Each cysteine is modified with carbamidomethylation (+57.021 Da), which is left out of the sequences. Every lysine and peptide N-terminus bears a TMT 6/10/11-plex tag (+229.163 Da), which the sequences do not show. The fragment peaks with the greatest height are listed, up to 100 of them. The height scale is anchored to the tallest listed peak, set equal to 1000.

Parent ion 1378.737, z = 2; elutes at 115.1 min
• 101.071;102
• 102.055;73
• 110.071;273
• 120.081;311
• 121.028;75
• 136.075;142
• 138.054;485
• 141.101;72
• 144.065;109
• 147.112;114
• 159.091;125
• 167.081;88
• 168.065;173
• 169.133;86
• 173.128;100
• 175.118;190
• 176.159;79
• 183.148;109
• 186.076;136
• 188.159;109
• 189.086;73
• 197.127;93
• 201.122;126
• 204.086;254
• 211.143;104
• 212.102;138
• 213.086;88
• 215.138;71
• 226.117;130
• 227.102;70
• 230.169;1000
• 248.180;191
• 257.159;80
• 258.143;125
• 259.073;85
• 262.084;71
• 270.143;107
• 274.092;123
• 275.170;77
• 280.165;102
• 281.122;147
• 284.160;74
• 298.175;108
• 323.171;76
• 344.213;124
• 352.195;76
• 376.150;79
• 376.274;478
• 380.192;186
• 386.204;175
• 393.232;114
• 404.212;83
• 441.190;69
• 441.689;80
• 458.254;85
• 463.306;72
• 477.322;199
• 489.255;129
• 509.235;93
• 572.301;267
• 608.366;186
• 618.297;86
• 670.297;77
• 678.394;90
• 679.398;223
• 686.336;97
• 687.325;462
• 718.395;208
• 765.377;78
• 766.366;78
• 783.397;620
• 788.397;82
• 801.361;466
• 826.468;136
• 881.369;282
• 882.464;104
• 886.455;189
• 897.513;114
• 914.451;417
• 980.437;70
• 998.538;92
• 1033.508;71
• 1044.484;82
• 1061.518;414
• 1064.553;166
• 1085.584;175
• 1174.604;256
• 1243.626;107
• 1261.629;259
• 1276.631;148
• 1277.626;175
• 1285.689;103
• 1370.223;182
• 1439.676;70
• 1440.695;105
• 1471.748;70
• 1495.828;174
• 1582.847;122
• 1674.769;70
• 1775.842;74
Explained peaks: [(120.081, "imm F"), (230.169, "tag ion"), (280.165, "LSP-H2O internal"), (298.175, "LSP internal"), (344.213, "b1"), (376.274, "y1"), (458.254, "b2"), (477.322, "y2"), (572.301, "b3"), (608.366, "y3"), (670.297, "b4-NH3"), (679.398, "y4"), (687.325, "b4"), (801.361, "b5"), (826.468, "y5"), (886.455, "a6"), (897.513, "y6"), (914.451, "b6"), (998.538, "y7"), (1044.484, "b7-NH3"), (1061.518, "b7"), (1085.584, "y8"), (1174.604, "b8"), (1243.626, "b9-H2O"), (1261.629, "b9"), (1285.689, "y10"), (1370.223, "p-NH3 2+"), (1471.748, "b11"), (1495.828, "y12"), (1582.847, "y13")]
Sequence: NNNDNIFLSPLSISTAFAMTK [0.99]
Modifications: only the fixed ones
Explained intensity: 44%
Bond coverage: 18 of 20
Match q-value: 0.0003
Protein match: Antithrombin-III (SERPINC1, P41361)
Precursor neutral mass: 2755.459 Da
Order not fixed by the main ion series: P10-L11, S12-I13

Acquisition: Sample origin: Bos taurus. Recorded for this sample: material: serum. Enzyme used for proteolysis: trypsin. The peptides were measured on Q Exactive.